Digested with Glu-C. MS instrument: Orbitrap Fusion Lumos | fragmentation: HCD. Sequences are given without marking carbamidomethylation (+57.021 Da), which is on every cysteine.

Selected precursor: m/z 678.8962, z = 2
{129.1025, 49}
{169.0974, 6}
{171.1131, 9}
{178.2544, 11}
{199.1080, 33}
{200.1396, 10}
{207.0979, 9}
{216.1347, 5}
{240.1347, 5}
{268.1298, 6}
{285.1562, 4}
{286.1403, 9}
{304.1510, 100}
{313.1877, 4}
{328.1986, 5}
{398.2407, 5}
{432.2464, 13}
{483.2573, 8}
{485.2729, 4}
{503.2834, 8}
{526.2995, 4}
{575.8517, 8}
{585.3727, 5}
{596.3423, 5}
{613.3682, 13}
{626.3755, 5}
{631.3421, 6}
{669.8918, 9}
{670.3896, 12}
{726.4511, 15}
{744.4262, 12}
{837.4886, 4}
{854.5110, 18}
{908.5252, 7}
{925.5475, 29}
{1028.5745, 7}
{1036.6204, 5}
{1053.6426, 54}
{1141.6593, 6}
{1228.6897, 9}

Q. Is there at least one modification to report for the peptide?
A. Modifications to report: none.

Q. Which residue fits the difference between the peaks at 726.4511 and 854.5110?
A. The gap equals 128.0599 and corresponds to glutamine (Q), which has a residue mass of 128.0586.

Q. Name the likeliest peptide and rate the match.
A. {"KSLGNILQAKPTS": 0.99}

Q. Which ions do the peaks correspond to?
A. int. LG 171.1131; b2-17 199.1080; int. AK 200.1396; y2 207.0979; b2 216.1347; int. LGN 285.1562; y3-18 286.1403; y3 304.1510; int. LQA 313.1877; int. QAK 328.1986; int. LGNI 398.2407; y4 432.2464; b5-17 483.2573; y5-18 485.2729; y5 503.2834; b11^2 575.8517; a6 585.3727; b6-17 596.3423; b6 613.3682; b12^2 626.3755; y6 631.3421; prec-18^2 669.8918; prec-17^2 670.3896; b7 726.4511; y7 744.4262; b8-17 837.4886; b8 854.5110; b9-17 908.5252; b9 925.5475; y10 1028.5745; b10-17 1036.6204; b10 1053.6426; y11 1141.6593; y12 1228.6897

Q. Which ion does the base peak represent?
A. The peak at m/z 304.1510 belongs to y3, i.e. the last 3 residues (PTS), charge 1+.

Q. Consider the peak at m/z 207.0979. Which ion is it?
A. m/z 207.0979 is due to y2, that is, the last 2 residues (TS), charge 1+.